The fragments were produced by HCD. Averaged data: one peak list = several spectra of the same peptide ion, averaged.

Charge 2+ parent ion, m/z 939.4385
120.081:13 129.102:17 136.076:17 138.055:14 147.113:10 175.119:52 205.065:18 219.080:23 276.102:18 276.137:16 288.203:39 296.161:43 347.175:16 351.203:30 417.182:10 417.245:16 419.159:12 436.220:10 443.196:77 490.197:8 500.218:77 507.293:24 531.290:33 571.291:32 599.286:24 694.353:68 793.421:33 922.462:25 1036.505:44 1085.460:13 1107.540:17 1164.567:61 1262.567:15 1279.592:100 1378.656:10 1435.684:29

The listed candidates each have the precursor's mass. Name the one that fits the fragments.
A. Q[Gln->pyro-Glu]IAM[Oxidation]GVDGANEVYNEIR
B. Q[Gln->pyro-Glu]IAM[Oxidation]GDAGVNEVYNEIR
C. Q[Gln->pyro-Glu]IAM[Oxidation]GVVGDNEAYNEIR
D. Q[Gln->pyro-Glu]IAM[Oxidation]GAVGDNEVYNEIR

A, peptide Q[Gln->pyro-Glu]IAM[Oxidation]GVDGANEVYNEIR.

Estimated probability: 99%
Ions assigned: 1279.592: y11, 443.196: b4, 500.218: b5, 694.353: y5, 1164.567: y10, 175.119: y1, 1036.505: y8, 296.161: b3, 288.203: y2, 531.290: y4, 793.421: y6, 571.291: a6, 1435.684: y13, 922.462: y7, 599.286: b6, 219.080: internal-AM[Oxidation], 276.102: internal-AM[Oxidation]G, 205.065: internal-M[Oxidation]G, 1107.540: y9, 136.076: imm. Y, 417.245: y3, 1262.567: y11-17, 1085.460: b11, 419.159: internal-M[Oxidation]GVD, 436.220: b5-64, 1378.656: y12